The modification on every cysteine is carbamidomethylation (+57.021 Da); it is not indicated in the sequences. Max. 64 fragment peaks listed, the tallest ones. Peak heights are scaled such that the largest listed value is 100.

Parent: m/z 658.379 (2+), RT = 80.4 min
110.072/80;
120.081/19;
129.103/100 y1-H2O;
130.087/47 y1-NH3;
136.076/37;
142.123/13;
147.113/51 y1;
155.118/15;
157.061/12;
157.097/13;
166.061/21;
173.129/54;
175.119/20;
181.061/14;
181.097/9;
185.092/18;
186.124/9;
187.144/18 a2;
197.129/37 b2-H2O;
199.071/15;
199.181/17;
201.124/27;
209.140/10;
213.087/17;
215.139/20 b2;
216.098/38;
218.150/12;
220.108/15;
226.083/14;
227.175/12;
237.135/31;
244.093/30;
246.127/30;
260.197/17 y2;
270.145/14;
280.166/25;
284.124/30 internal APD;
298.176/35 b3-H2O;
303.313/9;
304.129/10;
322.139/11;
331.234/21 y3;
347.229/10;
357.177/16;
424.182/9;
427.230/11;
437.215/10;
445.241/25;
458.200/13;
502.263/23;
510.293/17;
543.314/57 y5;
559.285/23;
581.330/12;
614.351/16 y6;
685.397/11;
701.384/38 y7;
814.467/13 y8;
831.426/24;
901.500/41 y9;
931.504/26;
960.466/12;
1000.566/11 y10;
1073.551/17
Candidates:
* ITTVSLSAPDALK (prob. 99%)
PTMs: none
Formula: C58H102N14O20
Calculated monoisotopic mass: 1314.7395 Da
Cleavages seen: 10 of 12
Source protein: Sortilin-related receptor (Sorl1, O88307)
Taxon: Mus musculus
Neutral mass: 1314.743 Da
Residues whose order the peaks leave open: I1-T2, P9-D10

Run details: The analysed material came from Mus musculus. Conditions of this sample: strain: C57BL/6J; material: isolated lung alveolar type 2 cells; genotype: Sftpc I73T knock-in with Emc3 deletion in AT2 cells (I73T/CreERT;Emc3 flox/flox). For digestion, trypsin was used. These are HCD spectra acquired on Q Exactive HF.